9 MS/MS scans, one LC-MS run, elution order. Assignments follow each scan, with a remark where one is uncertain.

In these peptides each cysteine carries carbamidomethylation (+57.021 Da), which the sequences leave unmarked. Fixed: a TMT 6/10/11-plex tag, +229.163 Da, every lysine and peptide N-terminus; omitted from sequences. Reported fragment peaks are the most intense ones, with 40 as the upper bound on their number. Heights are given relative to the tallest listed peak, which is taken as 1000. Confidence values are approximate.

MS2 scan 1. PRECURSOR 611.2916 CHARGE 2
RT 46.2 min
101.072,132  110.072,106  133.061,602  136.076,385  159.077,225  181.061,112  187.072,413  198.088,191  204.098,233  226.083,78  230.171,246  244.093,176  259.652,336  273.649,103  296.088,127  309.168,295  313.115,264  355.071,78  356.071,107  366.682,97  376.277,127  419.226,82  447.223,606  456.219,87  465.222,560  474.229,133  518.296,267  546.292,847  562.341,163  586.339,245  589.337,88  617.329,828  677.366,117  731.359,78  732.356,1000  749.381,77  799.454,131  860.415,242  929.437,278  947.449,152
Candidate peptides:
  GCVADQSAAN, probability 0.99
Monoisotopic mass: 1220.5658 Da; Error: +2.3 ppm
Ion assignments:
m/z 732.356: b5
m/z 546.292: b3
m/z 617.329: b4
m/z 447.223: b2
m/z 133.061: y1
m/z 187.072: y2-17
m/z 929.437: b7-18
m/z 518.296: a3
m/z 230.171: tag ion
m/z 860.415: b6
m/z 204.098: y2
m/z 159.077: internal-SA
m/z 244.093: internal-DQ
m/z 947.449: b7
m/z 101.072: Q immonium
m/z 589.337: a4
m/z 419.226: a2

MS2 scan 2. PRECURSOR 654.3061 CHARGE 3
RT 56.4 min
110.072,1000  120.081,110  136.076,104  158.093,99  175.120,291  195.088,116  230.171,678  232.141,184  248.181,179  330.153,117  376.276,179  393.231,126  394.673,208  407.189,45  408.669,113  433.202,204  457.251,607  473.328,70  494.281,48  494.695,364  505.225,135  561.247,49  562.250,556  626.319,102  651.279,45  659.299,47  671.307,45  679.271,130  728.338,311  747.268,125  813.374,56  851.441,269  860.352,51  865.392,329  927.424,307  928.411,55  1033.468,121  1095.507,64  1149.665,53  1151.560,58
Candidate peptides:
  DCGPPGNPAHGYFEGR isolated at M+1, probability 0.99
Monoisotopic mass: 1958.8896 Da
Ion assignments:
m/z 110.072: H immonium
m/z 230.171: tag ion
m/z 562.250: b3
m/z 865.392: y7
m/z 728.338: y6
m/z 927.424: b7
m/z 175.120: y1
m/z 433.202: y7(2+)
m/z 232.141: y2
m/z 505.225: b2
m/z 1033.468: y9
m/z 195.088: internal-HG
m/z 120.081: F immonium
m/z 136.076: Y immonium
m/z 158.093: y1-17
m/z 1095.507: b9
m/z 813.374: b6
m/z 659.299: b4
m/z 671.307: y5

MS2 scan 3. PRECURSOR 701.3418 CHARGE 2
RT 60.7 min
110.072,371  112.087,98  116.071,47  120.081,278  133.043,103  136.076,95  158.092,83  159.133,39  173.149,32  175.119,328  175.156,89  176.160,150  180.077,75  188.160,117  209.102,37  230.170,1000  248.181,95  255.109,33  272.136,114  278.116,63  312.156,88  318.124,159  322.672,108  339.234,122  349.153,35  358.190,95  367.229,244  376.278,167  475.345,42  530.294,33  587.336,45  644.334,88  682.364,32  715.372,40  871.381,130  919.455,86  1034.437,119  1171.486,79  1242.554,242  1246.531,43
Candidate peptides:
  HYNAFGFCR isolated at M+1, probability 0.99
Monoisotopic mass: 1399.6658 Da
Ion assignments:
m/z 230.170: tag ion
m/z 110.072: H immonium
m/z 175.119: y1
m/z 120.081: F immonium
m/z 367.229: b1
m/z 318.124: y2-17
m/z 871.381: y7
m/z 339.234: a1
m/z 133.043: C(cam) immonium
m/z 112.087: R-17 immonium
m/z 358.190: b4(2+)
m/z 136.076: Y immonium
m/z 644.334: b3
m/z 919.455: b6
m/z 158.092: y1-17
m/z 278.116: internal-YN
m/z 715.372: b4
m/z 349.153: internal-YNA
m/z 530.294: b2

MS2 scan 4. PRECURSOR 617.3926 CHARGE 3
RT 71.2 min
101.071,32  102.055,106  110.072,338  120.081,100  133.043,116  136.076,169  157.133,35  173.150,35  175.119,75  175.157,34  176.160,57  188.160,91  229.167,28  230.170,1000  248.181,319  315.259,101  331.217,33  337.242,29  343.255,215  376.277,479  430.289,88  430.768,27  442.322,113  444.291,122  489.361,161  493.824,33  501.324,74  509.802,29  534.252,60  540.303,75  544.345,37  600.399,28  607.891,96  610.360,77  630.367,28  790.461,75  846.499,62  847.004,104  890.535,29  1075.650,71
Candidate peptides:
  NKVSVTCLIK isolated at M+1, probability 0.99
Monoisotopic mass: 1848.1475 Da
Ion assignments:
m/z 230.170: tag ion
m/z 376.277: y1
m/z 489.361: y2
m/z 444.291: b4(2+)
m/z 133.043: C(cam) immonium
m/z 846.499: y5-17
m/z 544.345: b6(2+)
m/z 493.824: b5(2+)

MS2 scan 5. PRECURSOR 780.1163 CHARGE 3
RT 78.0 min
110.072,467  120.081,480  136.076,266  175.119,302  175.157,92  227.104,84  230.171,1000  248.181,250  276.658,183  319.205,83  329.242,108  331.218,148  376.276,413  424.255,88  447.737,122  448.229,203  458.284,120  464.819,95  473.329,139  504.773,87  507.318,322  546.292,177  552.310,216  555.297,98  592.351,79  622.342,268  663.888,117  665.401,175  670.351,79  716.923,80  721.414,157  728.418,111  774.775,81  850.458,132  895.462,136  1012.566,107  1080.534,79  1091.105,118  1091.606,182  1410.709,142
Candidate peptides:
  VELKPGEDLNVNFHLR, probability 0.40
Ion assignments:
m/z 230.171: tag ion
m/z 120.081: F immonium
m/z 110.072: H immonium
m/z 175.119: y1
m/z 1410.709: y12
m/z 458.284: b2
m/z 663.888: b8(2+)
m/z 329.242: b1
m/z 1012.566: y8
m/z 555.297: y4-17
m/z 464.819: b4(2+)

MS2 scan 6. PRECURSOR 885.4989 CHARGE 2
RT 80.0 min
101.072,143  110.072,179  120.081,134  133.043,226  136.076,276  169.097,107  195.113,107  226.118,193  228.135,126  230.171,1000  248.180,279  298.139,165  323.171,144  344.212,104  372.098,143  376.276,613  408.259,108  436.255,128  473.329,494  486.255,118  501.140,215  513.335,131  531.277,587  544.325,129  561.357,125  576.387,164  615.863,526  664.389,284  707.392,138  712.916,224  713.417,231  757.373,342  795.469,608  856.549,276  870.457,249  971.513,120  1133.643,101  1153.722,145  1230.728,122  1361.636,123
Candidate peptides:
  NTVYLQMN[+0.9840]SLK, probability 0.50
  NTVYLQ[+0.9840]MNSLK, probability 0.05
The site of the modification is ambiguous.
Ion assignments under the best match:
m/z 230.171: tag ion
m/z 376.276: y1
m/z 136.076: Y immonium
m/z 576.387: y3
m/z 101.072: Q immonium
m/z 707.392: b4
m/z 544.325: b3
m/z 344.212: b1

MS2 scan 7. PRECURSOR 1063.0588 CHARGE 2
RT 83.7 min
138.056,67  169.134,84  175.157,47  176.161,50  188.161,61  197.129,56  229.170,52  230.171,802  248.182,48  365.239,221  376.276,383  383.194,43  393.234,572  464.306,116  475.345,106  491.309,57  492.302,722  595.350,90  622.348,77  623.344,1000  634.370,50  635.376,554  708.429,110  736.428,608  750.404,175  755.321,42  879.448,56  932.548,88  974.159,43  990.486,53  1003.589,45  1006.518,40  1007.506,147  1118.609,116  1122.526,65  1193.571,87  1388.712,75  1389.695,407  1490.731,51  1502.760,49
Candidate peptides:
  YVMLPVADQEN[+0.9840]CVK, probability 0.99
Monoisotopic mass: 2124.1001 Da; Error: +1.4 ppm
Ion assignments:
m/z 623.344: b3
m/z 230.171: tag ion
m/z 492.302: b2
m/z 736.428: b4
m/z 393.234: b1
m/z 635.376: y3
m/z 1389.695: y10
m/z 376.276: y1
m/z 365.239: a1
m/z 750.404: y4
m/z 1007.506: y6
m/z 464.306: a2
m/z 1118.609: b8
m/z 708.429: a4
m/z 475.345: y2
m/z 595.350: a3
m/z 932.548: b6
m/z 1193.571: y8
m/z 169.134: internal-PV-28
m/z 1122.526: y7
m/z 197.129: internal-PV
m/z 879.448: y5
m/z 990.486: y6-17
m/z 1490.731: b11
m/z 1502.760: y11
m/z 1003.589: b7
m/z 383.194: internal-PVAD

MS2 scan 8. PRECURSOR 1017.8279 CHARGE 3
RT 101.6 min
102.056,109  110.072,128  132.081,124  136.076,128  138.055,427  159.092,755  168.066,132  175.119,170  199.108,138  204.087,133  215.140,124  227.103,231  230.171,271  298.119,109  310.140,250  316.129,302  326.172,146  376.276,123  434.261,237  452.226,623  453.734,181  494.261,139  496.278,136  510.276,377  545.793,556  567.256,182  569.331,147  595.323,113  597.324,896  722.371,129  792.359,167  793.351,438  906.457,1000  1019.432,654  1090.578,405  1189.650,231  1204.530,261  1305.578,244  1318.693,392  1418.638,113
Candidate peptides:
  GFYPPDIAVEWEITGQPEPEN[+0.9840]NYR, probability 0.98
Monoisotopic mass: 3050.4501 Da; Error: +3.9 ppm
Ion assignments:
m/z 906.457: b6
m/z 597.324: b3
m/z 159.092: W immonium
m/z 452.226: y3
m/z 793.351: y6
m/z 1090.578: b8
m/z 1318.693: b10
m/z 316.129: internal-EW
m/z 230.171: tag ion
m/z 1204.530: y10
m/z 310.140: internal-PPD
m/z 1305.578: y11
m/z 434.261: b2
m/z 227.103: internal-PE
m/z 1189.650: b9
m/z 567.256: y4
m/z 175.119: y1
m/z 569.331: a3
m/z 326.172: internal-PDI
m/z 494.261: internal-PPDIA
m/z 199.108: internal-PE-28
m/z 496.278: internal-PDIAV
m/z 136.076: Y immonium
m/z 215.140: internal-IT
m/z 102.056: E immonium
m/z 298.119: internal-EW-18

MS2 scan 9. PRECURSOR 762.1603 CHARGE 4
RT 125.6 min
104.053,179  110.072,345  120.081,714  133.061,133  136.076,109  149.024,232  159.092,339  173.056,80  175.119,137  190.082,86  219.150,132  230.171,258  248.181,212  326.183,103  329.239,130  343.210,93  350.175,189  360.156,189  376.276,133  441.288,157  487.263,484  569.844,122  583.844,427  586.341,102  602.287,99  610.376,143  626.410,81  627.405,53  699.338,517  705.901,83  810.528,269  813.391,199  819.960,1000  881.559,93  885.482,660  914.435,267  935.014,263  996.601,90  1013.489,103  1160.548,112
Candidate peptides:
  FFKPGMPFDLM[+15.9949]VFVTNPDGSPAR isolated at M+1, probability 0.90
Monoisotopic mass: 3043.5706 Da
Ion assignments:
m/z 819.960: b10(2+)
m/z 120.081: F immonium
m/z 699.338: y7
m/z 487.263: y5
m/z 583.844: b6(2+)
m/z 914.435: y9
m/z 230.171: tag ion
m/z 813.391: y8
m/z 360.156: internal-PFD
m/z 350.175: y7(2+)
m/z 104.053: M immonium
m/z 441.288: b3(2+)
m/z 175.119: y1
m/z 1160.548: y11
m/z 326.183: y3-17
m/z 1013.489: y10
m/z 602.287: y6
m/z 343.210: y3
m/z 881.559: b3
m/z 705.901: b8(2+)
m/z 173.056: internal-DG

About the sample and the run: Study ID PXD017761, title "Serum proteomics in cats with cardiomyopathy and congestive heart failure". The material is from Felis catus. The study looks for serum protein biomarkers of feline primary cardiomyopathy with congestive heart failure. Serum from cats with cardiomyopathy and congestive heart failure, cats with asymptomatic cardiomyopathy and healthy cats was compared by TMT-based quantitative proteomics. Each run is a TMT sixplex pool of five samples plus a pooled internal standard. Experimental condition: material: serum. The digesting enzyme was trypsin. Source instrument: Q Exactive.